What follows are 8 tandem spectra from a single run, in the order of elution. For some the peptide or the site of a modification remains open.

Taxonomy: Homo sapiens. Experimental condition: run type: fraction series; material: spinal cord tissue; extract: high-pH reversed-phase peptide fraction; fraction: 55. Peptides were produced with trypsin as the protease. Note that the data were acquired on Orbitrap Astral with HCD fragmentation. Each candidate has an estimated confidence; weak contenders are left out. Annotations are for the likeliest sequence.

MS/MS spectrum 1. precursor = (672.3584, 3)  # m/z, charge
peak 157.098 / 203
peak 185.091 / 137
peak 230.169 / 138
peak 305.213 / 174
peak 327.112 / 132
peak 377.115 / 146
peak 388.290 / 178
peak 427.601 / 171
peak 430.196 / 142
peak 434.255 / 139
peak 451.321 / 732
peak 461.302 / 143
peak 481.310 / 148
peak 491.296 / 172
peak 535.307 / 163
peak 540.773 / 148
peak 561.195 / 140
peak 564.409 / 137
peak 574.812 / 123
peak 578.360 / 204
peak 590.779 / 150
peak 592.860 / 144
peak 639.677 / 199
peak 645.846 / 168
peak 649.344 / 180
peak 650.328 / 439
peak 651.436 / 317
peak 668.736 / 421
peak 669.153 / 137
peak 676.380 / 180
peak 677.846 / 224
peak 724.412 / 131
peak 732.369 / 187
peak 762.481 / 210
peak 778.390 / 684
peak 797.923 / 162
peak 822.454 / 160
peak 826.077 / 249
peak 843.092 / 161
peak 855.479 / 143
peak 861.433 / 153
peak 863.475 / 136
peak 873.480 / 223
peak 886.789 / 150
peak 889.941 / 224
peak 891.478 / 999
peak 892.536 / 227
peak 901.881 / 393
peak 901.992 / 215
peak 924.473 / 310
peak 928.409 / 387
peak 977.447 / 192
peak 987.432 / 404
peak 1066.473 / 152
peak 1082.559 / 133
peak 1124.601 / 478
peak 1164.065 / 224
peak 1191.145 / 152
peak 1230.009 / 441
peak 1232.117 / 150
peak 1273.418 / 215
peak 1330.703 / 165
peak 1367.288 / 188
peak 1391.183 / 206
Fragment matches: 891.478 b5 | 451.321 y1 | 778.390 b4 | 1124.601 y7 | 650.328 b3 | 651.436 y3 | 873.480 b5-H2O | 762.481 y4-H2O | 732.369 y10-NH3 2+ | 305.213 cleaved tag | 535.307 b2 | 377.115 internal-SC(+57.02)E | 561.195 internal-PSC(+57.02)ES | 564.409 y2
Candidate: (+304.21)-TEDQLPSC(+57.02)ESLK(+304.21)
Estimated probability: 0.99
Mods: a TMTpro tag on the N-terminus, carbamidomethylation on C8 and a TMTpro tag on K12 | Mass error: -0.2 ppm | Neutral mass: 2014.053 Da | Cleavage: one end was not made by the enzyme | Order not shown by the fragments: T1-E2, P6-E9

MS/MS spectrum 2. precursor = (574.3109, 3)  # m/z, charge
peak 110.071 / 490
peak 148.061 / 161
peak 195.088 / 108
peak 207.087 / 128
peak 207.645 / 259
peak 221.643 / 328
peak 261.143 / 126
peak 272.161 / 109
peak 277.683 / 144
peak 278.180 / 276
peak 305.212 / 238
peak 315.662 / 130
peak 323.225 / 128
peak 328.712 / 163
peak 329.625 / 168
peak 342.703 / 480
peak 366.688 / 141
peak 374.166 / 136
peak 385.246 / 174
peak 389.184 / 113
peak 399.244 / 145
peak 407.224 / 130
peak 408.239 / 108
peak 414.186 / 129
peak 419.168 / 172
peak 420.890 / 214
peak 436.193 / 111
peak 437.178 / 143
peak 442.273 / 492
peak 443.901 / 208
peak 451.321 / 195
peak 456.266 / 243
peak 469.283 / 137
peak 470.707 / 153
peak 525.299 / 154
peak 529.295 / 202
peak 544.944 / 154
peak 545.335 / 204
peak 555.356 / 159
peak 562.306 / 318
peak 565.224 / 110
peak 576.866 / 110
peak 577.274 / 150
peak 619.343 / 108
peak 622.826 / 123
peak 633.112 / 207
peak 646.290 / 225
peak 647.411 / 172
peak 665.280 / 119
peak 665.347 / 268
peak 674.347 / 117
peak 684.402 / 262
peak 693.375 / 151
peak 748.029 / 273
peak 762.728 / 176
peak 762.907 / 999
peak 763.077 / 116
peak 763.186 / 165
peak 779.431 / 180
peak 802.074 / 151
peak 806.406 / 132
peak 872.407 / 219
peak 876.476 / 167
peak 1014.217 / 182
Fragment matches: 442.273 b1 | 110.071 imm. H | 342.703 b3 2+ | 221.643 b1 2+ | 562.306 b7 2+ | 278.180 b2 2+ | 665.347 b9-H2O 2+ | 684.402 b3 | 456.266 b5 2+ | 305.212 cleaved tag | 148.061 y1 | 555.356 b2 | 399.244 b4 2+ | 437.178 internal-PDHS | 261.143 y2 | 674.347 b9 2+
Candidate: (+304.21)-HLEINPDHSIIE
Estimated probability: 0.99
Mods: a TMTpro tag on the N-terminus | Mass error: -0.4 ppm | Neutral mass: 1719.911 Da | Cleavage: one end was not made by the enzyme | Order not shown by the fragments: P6-D7, H8-S9

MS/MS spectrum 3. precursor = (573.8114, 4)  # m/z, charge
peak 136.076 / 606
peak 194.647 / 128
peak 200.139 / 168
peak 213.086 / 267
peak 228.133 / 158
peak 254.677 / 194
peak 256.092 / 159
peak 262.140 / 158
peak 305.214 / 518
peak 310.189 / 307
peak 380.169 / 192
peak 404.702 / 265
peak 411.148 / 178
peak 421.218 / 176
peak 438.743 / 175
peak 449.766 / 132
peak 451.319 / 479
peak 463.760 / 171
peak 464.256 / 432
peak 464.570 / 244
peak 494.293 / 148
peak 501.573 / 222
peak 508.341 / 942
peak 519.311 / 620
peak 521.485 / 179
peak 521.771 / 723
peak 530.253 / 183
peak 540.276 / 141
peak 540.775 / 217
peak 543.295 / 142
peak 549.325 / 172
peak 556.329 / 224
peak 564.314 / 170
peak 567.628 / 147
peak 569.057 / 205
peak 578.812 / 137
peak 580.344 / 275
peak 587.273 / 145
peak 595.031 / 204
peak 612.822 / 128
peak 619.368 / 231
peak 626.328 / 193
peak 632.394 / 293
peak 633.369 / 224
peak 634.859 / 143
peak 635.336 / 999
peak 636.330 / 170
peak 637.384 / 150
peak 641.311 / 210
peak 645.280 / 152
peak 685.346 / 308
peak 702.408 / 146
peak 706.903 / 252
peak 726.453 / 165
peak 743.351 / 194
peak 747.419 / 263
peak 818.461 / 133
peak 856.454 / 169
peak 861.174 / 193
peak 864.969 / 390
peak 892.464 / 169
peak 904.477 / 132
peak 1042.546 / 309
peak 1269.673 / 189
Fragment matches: 508.341 y2 | 519.311 b2 | 305.214 cleaved tag | 451.319 y1 | 1042.546 b7 | 310.189 y3-H2O 2+ | 632.394 b3 | 747.419 b4 | 619.368 y3-H2O | 254.677 y2 2+ | 1269.673 b9 | 411.148 internal-DT(-18.01)PD | 892.464 y6-H2O | 637.384 y3
Candidate: (+304.21)-VDIDT(-18.01)PDINIEGSEGK(+304.21)
Estimated probability: 0.60
Lower-ranked matches: (+304.21)-VDIDTPD(-18.01)INIEGSEGK(+304.21) (0.25)
The site of the modification is ambiguous.
Neutral mass: 2291.216 Da

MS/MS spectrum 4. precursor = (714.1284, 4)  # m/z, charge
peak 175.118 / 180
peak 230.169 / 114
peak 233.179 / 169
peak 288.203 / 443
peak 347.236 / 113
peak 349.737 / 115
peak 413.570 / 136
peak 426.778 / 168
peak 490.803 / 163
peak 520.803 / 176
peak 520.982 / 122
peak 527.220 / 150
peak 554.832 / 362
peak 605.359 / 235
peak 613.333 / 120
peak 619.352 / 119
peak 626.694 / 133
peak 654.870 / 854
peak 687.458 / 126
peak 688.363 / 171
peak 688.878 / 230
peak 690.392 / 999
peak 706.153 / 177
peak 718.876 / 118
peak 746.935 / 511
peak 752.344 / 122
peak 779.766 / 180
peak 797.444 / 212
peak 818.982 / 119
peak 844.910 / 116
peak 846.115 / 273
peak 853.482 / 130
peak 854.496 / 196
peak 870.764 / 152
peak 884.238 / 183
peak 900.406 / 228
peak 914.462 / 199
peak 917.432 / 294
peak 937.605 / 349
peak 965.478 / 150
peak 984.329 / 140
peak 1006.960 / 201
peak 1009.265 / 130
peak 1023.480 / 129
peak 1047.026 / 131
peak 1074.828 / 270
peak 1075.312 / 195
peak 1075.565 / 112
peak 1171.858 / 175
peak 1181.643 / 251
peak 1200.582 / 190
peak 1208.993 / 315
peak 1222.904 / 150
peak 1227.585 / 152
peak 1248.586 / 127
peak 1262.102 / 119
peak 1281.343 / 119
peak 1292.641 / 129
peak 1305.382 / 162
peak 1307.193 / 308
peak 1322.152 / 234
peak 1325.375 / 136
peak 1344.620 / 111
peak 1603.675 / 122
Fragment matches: 690.392 b7 2+ | 654.870 b6 2+ | 746.935 b8 2+ | 288.203 y2 | 554.832 b4 2+ | 917.432 y8 | 900.406 y8-NH3 | 175.118 y1 | 688.363 y6 | 426.778 b2 2+ | 490.803 b3 2+ | 613.333 y5-H2O | 619.352 b5 2+ | 1344.620 y12-NH3
Candidate: (+304.21)-K(+304.21)DQQEAALVDMVNDGVEDLR
Estimated probability: 0.99
Mods: a TMTpro tag on the N-terminus and a TMTpro tag on K1 | Mass error: +0.3 ppm | Neutral mass: 2852.484 Da | Cleavage: one end was not made by the enzyme | Order not shown by the fragments: K1-D2, V9-V12, N13-D14, G15-D18

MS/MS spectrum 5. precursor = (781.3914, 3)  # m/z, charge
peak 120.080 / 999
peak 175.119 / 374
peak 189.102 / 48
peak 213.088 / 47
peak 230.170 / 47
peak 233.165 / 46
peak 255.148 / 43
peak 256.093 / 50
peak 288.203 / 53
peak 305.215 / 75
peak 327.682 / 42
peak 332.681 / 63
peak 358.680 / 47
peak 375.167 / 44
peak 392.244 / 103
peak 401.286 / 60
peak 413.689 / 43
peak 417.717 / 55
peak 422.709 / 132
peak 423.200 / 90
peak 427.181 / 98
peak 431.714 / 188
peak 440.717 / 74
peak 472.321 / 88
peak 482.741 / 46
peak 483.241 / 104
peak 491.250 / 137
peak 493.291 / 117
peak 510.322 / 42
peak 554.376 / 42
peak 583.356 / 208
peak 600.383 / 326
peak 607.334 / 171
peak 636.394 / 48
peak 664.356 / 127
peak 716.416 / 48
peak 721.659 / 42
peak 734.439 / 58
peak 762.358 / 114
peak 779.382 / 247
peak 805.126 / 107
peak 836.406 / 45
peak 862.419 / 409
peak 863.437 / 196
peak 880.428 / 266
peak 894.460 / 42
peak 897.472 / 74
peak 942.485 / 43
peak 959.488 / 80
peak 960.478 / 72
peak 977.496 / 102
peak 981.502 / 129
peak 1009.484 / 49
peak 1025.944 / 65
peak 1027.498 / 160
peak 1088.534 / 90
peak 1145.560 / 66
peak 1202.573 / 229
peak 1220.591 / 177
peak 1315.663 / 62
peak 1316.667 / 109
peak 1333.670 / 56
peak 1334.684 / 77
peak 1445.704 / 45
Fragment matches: 120.080 imm. F | 862.419 b6-H2O | 175.119 y1 | 600.383 y5 | 880.428 b6 | 779.382 b5 | 1202.573 y11 | 583.356 y5-NH3 | 607.334 b3 | 1027.498 b7 | 664.356 b4 | 493.291 b2 | 762.358 b5-NH3 | 392.244 b1 | 977.496 y8 | 1088.534 y9 | 472.321 y4 | 959.488 y8-H2O | 305.215 cleaved tag | 960.478 y8-NH3 | 1145.560 y10 | 1315.663 y12 | 401.286 y3 | 288.203 y2 | 1009.484 b7-H2O | 1445.704 y13-NH3
Candidate: (+304.21)-STNGDTFLGGE(-18.01)DFDQALLR
Estimated probability: 0.60
Lower-ranked matches: (+304.21)-STNGDTFLGGED(-18.01)FDQALLR (0.15); (+304.21)-STNGDTFLGGEDFD(-18.01)QALLR (0.15)
The site of the modification is ambiguous.
Neutral mass: 2341.152 Da

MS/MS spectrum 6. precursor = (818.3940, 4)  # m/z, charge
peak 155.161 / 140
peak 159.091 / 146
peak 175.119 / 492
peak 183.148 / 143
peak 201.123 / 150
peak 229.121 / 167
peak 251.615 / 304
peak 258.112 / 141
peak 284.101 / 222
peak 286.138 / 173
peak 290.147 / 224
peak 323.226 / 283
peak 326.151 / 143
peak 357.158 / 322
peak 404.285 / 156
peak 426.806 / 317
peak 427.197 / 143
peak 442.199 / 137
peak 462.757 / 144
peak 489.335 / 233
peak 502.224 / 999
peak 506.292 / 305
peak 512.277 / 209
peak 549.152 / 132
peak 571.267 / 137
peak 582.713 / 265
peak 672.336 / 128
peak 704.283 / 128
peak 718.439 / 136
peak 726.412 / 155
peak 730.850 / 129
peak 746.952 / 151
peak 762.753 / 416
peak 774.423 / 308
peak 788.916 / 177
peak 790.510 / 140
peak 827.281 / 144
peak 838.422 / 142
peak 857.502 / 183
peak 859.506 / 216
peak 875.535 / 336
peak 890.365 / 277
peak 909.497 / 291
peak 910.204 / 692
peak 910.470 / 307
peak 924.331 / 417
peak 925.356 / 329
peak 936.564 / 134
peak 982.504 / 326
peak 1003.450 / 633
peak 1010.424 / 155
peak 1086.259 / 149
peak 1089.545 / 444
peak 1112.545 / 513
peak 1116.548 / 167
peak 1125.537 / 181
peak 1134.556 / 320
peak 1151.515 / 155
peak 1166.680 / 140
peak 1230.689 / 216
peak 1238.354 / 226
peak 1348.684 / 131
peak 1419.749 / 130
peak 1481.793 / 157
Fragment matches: 502.224 y4 | 1003.450 y8 | 175.119 y1 | 251.615 y4 2+ | 890.365 y7 | 489.335 b2 | 290.147 y2 | 1230.689 b8 | 1125.537 b17-NH3 2+ | 788.916 b11-NH3 2+ | 1116.548 y9 | 159.091 imm. W | 704.283 y6
Candidate: (+304.21)-ALDRLQ(+0.98)EVPHEGPMC(+57.02)DLLWSDPDDR selected as M+1
Estimated probability: 0.75
Neutral mass: 3269.547 Da (M+1 peak)

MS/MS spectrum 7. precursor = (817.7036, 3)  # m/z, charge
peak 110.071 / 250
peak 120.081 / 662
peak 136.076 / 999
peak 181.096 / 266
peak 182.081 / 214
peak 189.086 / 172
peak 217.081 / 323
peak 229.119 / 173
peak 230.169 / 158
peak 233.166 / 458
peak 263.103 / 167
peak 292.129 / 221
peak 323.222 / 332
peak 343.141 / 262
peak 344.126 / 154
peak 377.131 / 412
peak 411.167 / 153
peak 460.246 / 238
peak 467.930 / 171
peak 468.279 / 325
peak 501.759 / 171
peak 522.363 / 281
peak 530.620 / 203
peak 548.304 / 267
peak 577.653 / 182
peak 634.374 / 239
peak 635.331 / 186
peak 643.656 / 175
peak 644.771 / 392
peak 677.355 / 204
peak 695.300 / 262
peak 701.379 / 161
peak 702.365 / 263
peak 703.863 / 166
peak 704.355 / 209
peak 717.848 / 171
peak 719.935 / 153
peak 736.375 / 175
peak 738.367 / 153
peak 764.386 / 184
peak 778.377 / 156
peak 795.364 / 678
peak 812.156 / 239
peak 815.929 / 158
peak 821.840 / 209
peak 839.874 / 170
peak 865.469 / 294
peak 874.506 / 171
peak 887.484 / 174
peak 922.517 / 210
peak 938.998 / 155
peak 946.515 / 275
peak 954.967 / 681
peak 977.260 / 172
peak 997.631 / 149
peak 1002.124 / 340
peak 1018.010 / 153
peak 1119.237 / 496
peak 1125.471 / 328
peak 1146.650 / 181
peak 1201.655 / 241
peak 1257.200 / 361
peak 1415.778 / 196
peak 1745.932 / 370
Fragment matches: 136.076 imm. Y | 795.364 b4 | 120.081 imm. F | 1125.471 b7 | 548.304 b2 | 182.081 y1 | 635.331 b3
Candidate: (+304.21)-NESC(+57.02)SENYTTDFIYQLY
Estimated probability: 0.65
Neutral mass: 2450.089 Da

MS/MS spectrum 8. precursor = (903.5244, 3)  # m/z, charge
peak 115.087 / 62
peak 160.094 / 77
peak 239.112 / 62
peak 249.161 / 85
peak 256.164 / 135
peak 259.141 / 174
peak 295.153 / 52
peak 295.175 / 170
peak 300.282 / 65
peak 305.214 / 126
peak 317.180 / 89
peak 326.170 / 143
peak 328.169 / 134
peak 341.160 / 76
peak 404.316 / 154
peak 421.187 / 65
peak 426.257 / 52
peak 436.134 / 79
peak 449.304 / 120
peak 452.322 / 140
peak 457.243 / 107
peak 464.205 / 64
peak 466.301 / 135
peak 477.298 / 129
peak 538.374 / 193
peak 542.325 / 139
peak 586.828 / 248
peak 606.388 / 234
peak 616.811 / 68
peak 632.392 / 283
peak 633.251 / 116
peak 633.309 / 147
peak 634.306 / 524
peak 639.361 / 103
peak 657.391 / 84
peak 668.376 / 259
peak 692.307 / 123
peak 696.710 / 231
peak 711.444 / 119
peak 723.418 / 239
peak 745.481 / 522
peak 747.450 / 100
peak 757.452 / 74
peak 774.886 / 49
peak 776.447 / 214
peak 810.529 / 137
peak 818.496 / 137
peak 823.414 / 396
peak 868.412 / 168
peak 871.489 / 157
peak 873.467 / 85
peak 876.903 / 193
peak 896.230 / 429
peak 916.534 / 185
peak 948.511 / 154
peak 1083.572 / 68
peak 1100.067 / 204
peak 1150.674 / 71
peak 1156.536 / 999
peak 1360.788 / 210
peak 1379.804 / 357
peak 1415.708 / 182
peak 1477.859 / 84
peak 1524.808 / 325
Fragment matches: 632.392 y12 2+ | 776.447 b5 | 1360.788 y14-NH3 | 810.529 y8 | 477.298 b2 | 305.214 cleaved tag | 449.304 a2 | 711.444 y7 | 657.391 b4-H2O | 1150.674 y11
Candidate: (+304.21)-ATPTTRLWVGGLGPWVPLAALAR selected as M+1
Estimated probability: 0.45
Neutral mass: 2707.551 Da (M+1 peak)